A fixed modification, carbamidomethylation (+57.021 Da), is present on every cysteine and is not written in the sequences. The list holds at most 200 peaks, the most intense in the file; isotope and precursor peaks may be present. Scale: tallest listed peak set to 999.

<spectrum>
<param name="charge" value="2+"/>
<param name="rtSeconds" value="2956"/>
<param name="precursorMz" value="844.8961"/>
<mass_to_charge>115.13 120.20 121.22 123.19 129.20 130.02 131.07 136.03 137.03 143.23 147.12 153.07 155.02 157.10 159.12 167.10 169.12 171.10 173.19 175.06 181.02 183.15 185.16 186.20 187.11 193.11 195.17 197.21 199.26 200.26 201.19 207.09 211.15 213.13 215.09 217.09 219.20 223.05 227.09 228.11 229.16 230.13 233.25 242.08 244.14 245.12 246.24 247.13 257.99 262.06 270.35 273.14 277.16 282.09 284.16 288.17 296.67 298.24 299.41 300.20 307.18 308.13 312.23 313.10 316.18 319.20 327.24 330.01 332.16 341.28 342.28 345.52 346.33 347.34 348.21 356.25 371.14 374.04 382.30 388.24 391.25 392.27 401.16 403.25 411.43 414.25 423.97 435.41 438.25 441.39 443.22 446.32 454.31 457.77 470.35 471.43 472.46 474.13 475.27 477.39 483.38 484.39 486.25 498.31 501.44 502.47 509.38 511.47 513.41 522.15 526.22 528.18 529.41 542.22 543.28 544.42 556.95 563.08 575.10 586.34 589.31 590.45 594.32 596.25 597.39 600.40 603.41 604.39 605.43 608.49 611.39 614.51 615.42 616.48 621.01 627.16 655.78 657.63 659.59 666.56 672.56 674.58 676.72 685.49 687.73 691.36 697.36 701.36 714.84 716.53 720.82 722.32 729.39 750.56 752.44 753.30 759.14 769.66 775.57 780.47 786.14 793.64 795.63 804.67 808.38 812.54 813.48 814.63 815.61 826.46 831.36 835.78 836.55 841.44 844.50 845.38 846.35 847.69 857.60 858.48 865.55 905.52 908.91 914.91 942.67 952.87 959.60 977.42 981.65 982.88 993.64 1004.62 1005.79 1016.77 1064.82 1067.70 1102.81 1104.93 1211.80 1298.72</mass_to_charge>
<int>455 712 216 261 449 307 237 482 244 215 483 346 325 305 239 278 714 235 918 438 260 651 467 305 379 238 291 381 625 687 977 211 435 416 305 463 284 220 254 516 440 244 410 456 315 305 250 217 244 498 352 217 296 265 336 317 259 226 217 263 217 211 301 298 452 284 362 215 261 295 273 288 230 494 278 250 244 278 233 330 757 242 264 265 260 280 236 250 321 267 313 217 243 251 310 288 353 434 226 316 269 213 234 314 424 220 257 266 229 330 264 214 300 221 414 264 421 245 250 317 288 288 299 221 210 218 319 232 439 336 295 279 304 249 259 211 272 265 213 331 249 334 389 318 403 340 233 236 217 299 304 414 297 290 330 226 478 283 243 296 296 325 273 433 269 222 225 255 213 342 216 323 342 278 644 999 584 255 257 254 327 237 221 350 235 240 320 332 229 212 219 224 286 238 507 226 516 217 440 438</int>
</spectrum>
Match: M(+15.99)NESFAQLFEESLK (fairly confident, 90%)
Modified residues: oxidation on M1
Chemical formula: C74H113N17O26S
Theoretical neutral mass: 1687.7763 Da
Explained intensity: 11%
Cleavages seen: 10 of 13
Neutral mass: 1687.778 Da
Stretches of unproven order: M1-N2, S12-L13
Peak labels: 120.20 immonium F, 129.20 y1-H2O, 147.12 y1, 262.06 b2, 347.34 y3, 374.04 b3-NH3, 391.25 b3, 392.27 b3 M+1, 605.43 y5, 752.44 y6, 835.78 precursor-H2O 2+, 865.55 y7, 993.64 y8, 1064.82 y9, 1211.80 y10, 1298.72 y11

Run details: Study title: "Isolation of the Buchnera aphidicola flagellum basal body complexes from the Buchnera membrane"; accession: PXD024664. Species of origin: Buchnera aphidicola str. APS (Acyrthosiphon pisum). Buchnera cells isolated from pea aphids, lysed (lysozyme, EDTA, Triton, DNase), pH 10, 5000g spins, 30,000g pellet in TET buffer; SDS-PAGE bands excised; C18 nanoLC-MS/MS on Orbitrap Fusion, HCD; SEQUEST/Proteome Discoverer. Sample conditions: strain: APS (symbiont of Acyrthosiphon pisum); material: Buchnera cells isolated from pea aphids; host: Acyrthosiphon pisum line LSR1, 4th instar. Peptides were produced with trypsin as the protease. The peptides were measured on Orbitrap Fusion. Fragment masses are of low resolution, good to about 0.5 m/z.